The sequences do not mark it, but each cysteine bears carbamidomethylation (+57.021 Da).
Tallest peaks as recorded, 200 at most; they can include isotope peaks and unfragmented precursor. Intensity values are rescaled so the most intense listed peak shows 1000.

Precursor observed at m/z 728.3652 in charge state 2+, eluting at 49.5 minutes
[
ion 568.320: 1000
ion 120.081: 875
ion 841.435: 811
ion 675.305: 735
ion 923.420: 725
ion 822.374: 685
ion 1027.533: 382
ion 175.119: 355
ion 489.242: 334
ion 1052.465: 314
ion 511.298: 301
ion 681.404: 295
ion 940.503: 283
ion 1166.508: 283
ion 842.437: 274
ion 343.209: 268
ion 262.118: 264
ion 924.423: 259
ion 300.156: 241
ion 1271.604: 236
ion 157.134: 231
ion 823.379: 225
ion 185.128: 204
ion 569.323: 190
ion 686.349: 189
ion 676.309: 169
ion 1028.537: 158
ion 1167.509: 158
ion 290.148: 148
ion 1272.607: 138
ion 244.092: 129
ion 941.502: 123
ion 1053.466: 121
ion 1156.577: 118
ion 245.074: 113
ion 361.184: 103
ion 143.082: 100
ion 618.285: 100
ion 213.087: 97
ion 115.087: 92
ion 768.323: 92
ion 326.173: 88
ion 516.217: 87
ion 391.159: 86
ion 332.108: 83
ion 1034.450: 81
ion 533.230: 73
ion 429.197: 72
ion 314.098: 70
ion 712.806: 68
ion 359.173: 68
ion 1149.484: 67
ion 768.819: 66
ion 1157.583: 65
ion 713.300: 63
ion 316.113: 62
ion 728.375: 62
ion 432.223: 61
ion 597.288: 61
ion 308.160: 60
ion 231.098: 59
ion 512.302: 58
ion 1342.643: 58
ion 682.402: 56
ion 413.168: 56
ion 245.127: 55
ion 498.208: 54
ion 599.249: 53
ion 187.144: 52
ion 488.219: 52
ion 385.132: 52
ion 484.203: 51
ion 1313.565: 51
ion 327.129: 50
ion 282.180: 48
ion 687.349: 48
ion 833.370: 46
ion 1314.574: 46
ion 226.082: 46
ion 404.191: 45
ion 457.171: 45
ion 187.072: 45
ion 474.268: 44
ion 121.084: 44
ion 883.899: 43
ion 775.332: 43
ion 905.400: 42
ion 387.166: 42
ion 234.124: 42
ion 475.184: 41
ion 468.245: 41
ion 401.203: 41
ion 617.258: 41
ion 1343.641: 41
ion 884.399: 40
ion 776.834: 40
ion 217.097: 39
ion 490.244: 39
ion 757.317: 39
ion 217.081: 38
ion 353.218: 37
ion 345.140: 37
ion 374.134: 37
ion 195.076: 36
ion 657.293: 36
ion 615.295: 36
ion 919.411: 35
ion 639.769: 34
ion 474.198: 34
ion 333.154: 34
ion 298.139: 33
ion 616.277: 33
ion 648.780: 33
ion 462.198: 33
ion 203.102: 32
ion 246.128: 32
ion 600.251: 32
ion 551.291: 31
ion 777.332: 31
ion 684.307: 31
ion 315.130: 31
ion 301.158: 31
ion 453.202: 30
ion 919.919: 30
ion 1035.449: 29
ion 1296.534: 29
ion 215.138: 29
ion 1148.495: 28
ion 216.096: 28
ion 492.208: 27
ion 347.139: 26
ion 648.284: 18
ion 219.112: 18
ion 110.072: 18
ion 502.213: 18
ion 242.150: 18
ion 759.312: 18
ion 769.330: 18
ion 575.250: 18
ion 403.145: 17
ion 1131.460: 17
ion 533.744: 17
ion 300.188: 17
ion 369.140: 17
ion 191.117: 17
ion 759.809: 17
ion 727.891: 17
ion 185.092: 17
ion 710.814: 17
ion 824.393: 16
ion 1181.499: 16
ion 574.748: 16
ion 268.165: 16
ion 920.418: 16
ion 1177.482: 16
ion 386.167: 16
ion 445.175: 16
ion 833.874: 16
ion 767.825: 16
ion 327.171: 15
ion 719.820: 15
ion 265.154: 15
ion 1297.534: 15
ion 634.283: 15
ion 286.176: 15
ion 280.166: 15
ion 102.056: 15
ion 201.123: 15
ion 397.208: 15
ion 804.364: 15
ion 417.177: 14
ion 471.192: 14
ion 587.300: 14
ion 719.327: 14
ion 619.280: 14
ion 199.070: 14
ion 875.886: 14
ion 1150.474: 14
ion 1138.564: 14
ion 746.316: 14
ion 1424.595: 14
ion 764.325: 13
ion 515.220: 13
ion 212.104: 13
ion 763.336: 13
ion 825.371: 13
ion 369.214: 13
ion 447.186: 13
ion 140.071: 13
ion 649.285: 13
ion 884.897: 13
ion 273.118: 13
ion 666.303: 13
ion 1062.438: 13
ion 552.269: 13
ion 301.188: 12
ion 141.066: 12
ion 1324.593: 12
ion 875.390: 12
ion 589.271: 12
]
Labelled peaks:
- 175.12: y1 +R
- 343.21: y3 +PA
- 511.30: y5 +PA
- 568.32: y6 +G
- 681.40: y7 +I
- 841.44: y8 +C
- 940.50: y9 +V
- 1027.53: y10 +S
- 1156.58: y11 +E
- 1271.60: y12 +D
- 1342.64: y13 +A
- 185.13: b2 +LA
- 300.16: b3 +D
- 429.20: b4 +E
- 615.30: b6 +SV
- 775.33: b7 +C
- 551.29: y6-NH3
- 1138.56: y11-H2O
- 597.29: b6-H2O
- 757.32: b7-H2O
- 157.13: a2
- 401.20: a4
- 587.30: a6
- 268.17: internal IGP
- 314.10: internal DES-H2O
- 316.11: internal ADE
- 332.11: internal DES
- 347.14: internal SVC
- 403.15: internal ADES
- 102.06: imm. E
- 301.16: b3 isotope
- 512.30: y5 isotope
- 569.32: y6 isotope
- 682.40: y7 isotope
- 842.44: y8 isotope
- 941.50: y9 isotope
- 1028.54: y10 isotope
- 1157.58: y11 isotope
- 1272.61: y12 isotope
- 1343.64: y13 isotope
Shortlist:
1. LADESVCIGPAPAR	99%
Mods: only the fixed ones | Formula: C61H102N18O21S | Calculated monoisotopic mass: 1454.7188 Da | Intensity explained: 38% | Cleavages seen: 11 of 13 | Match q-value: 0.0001 | Precursor neutral mass: 1454.716 Da | Residues whose order the peaks leave open: P10-A11, P12-A13

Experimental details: The sample is from Methylocystis hydrogenophila. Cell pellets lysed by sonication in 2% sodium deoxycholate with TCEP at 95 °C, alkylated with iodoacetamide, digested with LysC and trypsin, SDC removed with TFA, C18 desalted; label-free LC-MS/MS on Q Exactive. Experimental condition: strain: SC2; material: cells. Cleaved with trypsin. Data were collected on Q Exactive.